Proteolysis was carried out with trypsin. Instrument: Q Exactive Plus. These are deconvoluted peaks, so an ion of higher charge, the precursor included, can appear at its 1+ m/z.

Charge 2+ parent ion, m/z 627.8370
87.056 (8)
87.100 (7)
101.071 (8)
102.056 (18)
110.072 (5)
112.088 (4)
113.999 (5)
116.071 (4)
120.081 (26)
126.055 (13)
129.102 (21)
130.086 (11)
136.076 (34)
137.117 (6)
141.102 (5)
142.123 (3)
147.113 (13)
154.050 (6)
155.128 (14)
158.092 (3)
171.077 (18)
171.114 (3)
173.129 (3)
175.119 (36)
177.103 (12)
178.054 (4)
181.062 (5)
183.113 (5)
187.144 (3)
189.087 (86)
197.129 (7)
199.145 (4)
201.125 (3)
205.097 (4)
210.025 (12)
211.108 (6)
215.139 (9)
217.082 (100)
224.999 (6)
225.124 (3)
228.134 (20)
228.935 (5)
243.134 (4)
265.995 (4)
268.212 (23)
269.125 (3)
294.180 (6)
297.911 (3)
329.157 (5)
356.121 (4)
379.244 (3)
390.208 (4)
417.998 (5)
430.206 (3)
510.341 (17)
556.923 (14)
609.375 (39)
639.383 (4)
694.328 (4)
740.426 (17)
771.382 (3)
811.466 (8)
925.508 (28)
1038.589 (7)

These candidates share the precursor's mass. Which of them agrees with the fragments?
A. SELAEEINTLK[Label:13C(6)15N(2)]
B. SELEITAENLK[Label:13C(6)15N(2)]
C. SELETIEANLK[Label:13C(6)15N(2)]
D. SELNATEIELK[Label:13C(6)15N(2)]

Chosen: D (SELNATEIELK[Label:13C(6)15N(2)]). Matched fragment ions of the b and y series: 5 for A, 5 for B, 5 for C and 9 for D.

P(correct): 99%
Peak identities: 87.06 imm N; 102.06 imm E; 137.12 y1-H2O; 155.13 y1; 189.09 a2; 217.08 b2; 268.21 y2; 379.24 y3-H2O; 510.34 y4; 639.38 y5; 740.43 y6; 811.47 y7; 925.51 y8; 1038.59 y9